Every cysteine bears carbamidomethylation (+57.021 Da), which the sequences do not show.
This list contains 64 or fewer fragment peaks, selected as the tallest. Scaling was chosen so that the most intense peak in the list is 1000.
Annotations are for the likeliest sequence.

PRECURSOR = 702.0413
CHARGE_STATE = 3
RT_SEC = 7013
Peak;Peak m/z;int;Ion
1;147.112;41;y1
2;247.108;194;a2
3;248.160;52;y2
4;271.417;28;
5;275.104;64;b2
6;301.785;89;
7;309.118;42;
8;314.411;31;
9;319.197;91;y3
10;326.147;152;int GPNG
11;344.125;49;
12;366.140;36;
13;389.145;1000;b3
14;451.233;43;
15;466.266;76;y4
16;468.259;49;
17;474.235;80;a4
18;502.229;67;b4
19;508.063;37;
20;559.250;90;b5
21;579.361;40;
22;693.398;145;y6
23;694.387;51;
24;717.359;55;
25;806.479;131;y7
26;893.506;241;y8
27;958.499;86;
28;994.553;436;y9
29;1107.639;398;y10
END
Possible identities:
1. [-17.0265]-QYNLGPNGGILTSLNLFATK 99%
Modified residues: cyclisation to pyroglutamate on the N-terminus; Formula: C96H150N24O29; Share of listed intensity explained: 84%; Bond coverage: 13 of 19; Protein: GPN-loop GTPase (SMACR_01093, A0A8S8ZJH5); Protein positions: 80-99; Residues the ladder does not order: Q1-Y2, P6-I10, N15-L16

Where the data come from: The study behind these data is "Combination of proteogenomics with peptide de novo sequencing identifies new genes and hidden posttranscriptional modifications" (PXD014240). The sample was sourced from Sordaria macrospora. Sample conditions: strain: R19027 (wild type); genotype: wild type; genome: PRJNA391581; material: mycelium; time: 7 days; medium: BMM liquid medium; method: trypsin digestion, pH 8. Enzyme used for proteolysis: trypsin.